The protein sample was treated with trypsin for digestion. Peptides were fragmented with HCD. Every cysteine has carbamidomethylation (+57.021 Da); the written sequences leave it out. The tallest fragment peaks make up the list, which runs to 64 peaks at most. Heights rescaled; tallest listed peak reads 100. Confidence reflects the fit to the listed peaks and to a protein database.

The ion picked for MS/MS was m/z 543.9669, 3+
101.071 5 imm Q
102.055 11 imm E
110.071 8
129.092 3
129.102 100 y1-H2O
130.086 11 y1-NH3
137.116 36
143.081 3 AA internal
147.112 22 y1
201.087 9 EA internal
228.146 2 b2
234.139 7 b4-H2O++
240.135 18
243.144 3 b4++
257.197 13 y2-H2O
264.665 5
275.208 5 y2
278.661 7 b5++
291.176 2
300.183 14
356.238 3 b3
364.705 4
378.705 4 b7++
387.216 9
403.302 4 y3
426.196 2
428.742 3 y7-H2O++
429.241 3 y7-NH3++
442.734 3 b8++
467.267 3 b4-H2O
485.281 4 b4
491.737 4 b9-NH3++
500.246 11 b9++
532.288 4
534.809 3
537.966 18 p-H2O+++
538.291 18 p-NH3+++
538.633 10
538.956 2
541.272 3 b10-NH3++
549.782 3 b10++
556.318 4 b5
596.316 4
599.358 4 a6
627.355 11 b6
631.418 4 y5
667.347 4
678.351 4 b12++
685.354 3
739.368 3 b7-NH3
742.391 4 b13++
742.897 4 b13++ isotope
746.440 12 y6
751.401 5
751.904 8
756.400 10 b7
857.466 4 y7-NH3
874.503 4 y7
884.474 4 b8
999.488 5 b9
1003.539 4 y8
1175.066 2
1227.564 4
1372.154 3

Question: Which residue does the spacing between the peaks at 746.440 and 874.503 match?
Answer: The interval measures 128.063 and matches glutamine (Q), residue mass 128.059.

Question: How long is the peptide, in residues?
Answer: It contains 14 residues.

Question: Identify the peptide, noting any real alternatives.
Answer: RAKEAAEQDVEKKK 99%

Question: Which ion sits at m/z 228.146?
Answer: The peak at m/z 228.146 comes from b2, that is, the first 2 residues (RA), charge 1+.

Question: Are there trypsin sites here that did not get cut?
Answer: n = 4; after R1, K3, K12 and K13.